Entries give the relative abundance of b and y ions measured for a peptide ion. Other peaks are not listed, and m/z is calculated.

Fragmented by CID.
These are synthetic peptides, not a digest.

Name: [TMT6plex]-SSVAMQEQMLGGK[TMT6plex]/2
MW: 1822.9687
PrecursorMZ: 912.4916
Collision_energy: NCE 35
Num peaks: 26
317.202 11 b_1
376.276 34 y_1
404.234 37 b_2
433.297 25 y_2
490.319 100 y_3
503.303 56 b_3
560.305 2 y_8++
574.340 95 b_4
603.403 63 y_4
705.380 56 b_5
734.443 56 y_5
754.394 1 y_12++
833.439 81 b_6
862.502 60 y_6
962.481 68 b_7
991.544 61 y_7
1090.540 59 b_8
1119.603 58 y_8
1221.581 56 b_9
1250.643 65 y_9
1321.681 77 y_10
1334.665 62 b_10
1391.686 19 b_11
1420.749 17 y_11
1448.708 18 b_12
1507.781 19 y_12

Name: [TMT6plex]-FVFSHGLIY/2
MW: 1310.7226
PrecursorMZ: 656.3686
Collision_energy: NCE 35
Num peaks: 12
295.165 1 y_2
424.237 9 b_5++
452.748 65 b_6++
476.307 1 b_2
509.290 100 b_7++
565.832 93 b_8++
602.330 2 y_5
623.375 3 b_3
710.407 6 b_4
847.466 6 b_5
904.488 2 b_6
1017.572 3 b_7

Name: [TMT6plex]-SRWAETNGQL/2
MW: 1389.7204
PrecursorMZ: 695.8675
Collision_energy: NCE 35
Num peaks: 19
317.202 3 b_1
430.235 18 b_5++
431.225 6 y_4
473.303 6 b_2
480.759 5 b_6++
532.273 3 y_5
537.780 14 b_7++
566.291 19 b_8++
630.320 100 b_9++
659.383 5 b_3
661.315 3 y_6
730.420 9 b_4
732.352 1 y_7
859.462 16 b_5
918.432 3 y_8
960.510 5 b_6
1074.553 10 b_7
1131.574 11 b_8
1259.633 3 b_9